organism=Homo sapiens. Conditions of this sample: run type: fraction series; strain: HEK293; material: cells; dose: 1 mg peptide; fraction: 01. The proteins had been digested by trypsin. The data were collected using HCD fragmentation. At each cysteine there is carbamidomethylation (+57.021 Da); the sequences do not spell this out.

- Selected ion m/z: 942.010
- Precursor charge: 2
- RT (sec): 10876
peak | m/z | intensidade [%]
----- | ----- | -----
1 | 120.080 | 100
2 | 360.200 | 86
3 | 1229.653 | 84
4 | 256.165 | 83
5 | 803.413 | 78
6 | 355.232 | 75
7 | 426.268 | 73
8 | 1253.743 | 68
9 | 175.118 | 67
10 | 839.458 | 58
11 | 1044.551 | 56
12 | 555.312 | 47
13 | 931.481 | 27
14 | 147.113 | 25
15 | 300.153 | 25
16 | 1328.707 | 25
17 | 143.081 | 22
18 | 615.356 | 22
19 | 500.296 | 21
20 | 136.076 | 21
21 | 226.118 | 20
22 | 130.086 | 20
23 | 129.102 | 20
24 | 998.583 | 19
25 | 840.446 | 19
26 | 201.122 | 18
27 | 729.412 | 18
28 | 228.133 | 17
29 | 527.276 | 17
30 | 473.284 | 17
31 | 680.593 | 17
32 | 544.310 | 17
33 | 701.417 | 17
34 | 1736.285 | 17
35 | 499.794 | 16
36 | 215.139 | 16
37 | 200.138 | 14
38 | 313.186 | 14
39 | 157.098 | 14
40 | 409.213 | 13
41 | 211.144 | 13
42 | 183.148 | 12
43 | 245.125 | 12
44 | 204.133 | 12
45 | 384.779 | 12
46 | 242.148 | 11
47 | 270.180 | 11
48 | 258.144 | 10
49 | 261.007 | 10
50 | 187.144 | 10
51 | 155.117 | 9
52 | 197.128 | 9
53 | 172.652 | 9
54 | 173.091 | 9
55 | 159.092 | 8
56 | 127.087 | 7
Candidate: [Carbamyl]-VLVAEVNALQGMAAIGQR, probability 99%
Theoretical neutral mass: 1882.0095 Da
Share of listed intensity explained: 57%
Bonds covered: 14 of 17
Protein: Nuclear pore complex protein Nup205 (NUP205, Q92621)
Location: 1235-1252
Protein's organism: Homo sapiens
Neutral mass: 1882.005 Da
Interpreted peaks: 360.200 y3, 1229.653 y12, 256.165 b2, 803.413 y8, 355.232 b3, 426.268 b4, 175.118 y1, 839.458 b8, 1044.551 y10, 555.312 b5, 931.481 y9, 300.153 internal VAE, 1328.707 y13, 143.081 b1, 615.356 y6, 473.284 y4, 544.310 y5, 313.186 internal ALQ, 242.148 internal LQ